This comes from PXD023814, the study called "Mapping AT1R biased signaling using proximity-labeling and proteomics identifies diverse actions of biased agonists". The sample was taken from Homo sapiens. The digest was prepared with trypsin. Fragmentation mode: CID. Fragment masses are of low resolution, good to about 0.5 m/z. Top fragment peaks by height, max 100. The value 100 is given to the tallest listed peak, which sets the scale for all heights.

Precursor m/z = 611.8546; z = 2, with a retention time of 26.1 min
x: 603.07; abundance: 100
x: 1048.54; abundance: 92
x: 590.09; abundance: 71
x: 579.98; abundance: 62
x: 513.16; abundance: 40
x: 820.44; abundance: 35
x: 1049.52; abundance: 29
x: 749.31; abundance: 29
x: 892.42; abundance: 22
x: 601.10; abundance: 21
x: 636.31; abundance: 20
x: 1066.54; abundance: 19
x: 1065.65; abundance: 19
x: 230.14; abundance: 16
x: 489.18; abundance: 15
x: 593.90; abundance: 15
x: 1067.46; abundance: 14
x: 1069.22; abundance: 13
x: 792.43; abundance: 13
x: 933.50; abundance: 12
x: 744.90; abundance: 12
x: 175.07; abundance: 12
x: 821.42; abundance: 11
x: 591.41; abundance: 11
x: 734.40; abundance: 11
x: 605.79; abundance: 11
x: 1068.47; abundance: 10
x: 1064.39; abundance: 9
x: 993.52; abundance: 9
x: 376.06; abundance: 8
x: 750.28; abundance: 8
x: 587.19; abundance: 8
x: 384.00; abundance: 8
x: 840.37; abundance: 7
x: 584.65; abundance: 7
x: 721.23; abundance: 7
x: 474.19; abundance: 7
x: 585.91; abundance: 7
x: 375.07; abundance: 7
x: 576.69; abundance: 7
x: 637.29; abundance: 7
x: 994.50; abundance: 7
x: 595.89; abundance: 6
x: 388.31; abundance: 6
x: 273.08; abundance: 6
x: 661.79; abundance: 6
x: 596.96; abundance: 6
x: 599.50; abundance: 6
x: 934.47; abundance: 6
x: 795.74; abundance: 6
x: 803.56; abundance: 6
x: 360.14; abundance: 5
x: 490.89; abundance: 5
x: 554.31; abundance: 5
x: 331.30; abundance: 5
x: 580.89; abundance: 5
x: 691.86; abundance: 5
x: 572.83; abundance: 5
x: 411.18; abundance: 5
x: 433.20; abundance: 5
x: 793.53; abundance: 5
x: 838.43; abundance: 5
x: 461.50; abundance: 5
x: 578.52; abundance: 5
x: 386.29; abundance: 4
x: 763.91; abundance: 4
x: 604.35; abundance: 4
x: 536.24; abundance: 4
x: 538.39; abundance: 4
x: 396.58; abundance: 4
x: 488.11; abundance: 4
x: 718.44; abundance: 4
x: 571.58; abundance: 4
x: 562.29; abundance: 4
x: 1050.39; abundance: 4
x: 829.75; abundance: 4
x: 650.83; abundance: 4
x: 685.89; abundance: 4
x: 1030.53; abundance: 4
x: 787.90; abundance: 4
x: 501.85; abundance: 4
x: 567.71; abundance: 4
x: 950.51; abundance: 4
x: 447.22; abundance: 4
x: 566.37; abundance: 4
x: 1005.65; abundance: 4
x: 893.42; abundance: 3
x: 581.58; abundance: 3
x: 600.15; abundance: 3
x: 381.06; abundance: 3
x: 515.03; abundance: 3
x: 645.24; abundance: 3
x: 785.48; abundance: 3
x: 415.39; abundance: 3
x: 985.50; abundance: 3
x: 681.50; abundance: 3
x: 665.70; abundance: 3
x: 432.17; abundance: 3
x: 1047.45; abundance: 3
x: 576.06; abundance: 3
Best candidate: [+229.1629]-TGTFIALDR, high, 85% or [+229.1629]-TGTFIAIDR, very low, 10%
Mass alone cannot separate the I and L versions.
Elemental formula: C52[13C]4H92N13[15N]O16
Monoisotopic mass: 1221.6920 Da
Precursor error: +2.1 ppm
Cleavages seen: 8 of 8
Precursor neutral mass: 1221.695 Da
Stretches of unproven order: none
Peak identities under the best match:
  175.07 y1
  273.08 y2-NH3
  331.30 b1
  360.14 a2
  388.31 b2
  474.19 y4
  489.18 b3
  603.07 precursor-H2O++
  636.31 b4
  637.29 b4 iso1
  734.40 y6
  749.31 b5
  750.28 b5 iso1
  792.43 a6
  820.44 b6
  821.42 b6 iso1
  892.42 y8
  893.42 y8 iso1
  933.50 b7
  934.47 b7 iso1
  1030.53 b8-H2O
  1048.54 b8
  1049.52 b8 iso1